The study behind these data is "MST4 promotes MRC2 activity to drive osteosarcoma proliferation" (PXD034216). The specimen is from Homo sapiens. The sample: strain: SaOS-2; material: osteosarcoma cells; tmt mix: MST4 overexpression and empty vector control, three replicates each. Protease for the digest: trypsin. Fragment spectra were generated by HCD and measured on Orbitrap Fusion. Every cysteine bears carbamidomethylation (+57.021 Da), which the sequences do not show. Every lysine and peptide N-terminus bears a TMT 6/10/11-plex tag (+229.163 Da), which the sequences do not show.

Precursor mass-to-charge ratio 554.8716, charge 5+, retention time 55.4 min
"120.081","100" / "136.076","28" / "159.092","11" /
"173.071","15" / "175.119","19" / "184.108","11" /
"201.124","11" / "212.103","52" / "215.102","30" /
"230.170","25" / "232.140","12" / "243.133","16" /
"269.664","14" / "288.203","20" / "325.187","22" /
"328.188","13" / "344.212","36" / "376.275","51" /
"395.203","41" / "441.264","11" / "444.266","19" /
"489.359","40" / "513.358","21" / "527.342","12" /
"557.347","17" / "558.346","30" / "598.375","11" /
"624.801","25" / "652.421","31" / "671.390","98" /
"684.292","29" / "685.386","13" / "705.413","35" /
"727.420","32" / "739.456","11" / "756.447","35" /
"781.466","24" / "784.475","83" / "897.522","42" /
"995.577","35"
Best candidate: GGPPFAFVEFEDPRDAEDAVYGR
Est. probability: 90%
Modifications: only the fixed ones
Molecular formula: C123[13C]4H181N30[15N]O39
Calculated mass: 2769.3237 Da
Precursor error: -0.8 ppm
From protein: Serine/arginine-rich splicing factor 1 (SRSF1, Q07955)
Position in protein: 52-74
Protein's organism: Homo sapiens
Measured neutral mass: 2769.322 Da
Annotation:
"120.081","100" (imm. F) / "136.076","28" (imm. Y) / "159.092","11" (none) /
"173.071","15" (none) / "175.119","19" (y1) / "184.108","11" (none) /
"201.124","11" (none) / "212.103","52" (none) / "215.102","30" (none) /
"230.170","25" (whole tag) / "232.140","12" (y2) / "243.133","16" (none) /
"269.664","14" (none) / "288.203","20" (none) / "325.187","22" (none) /
"328.188","13" (none) / "344.212","36" (b2) / "376.275","51" (none) /
"395.203","41" (y3) / "441.264","11" (b3) / "444.266","19" (none) /
"489.359","40" (none) / "513.358","21" (none) / "527.342","12" (none) /
"557.347","17" (none) / "558.346","30" (none) / "598.375","11" (none) /
"624.801","25" (y11²⁺) / "652.421","31" (none) / "671.390","98" (none) /
"684.292","29" (internal-PRDAED) / "685.386","13" (b5) / "705.413","35" (none) /
"727.420","32" (none) / "739.456","11" (none) / "756.447","35" (none) /
"781.466","24" (none) / "784.475","83" (none) / "897.522","42" (none) /
"995.577","35" (none)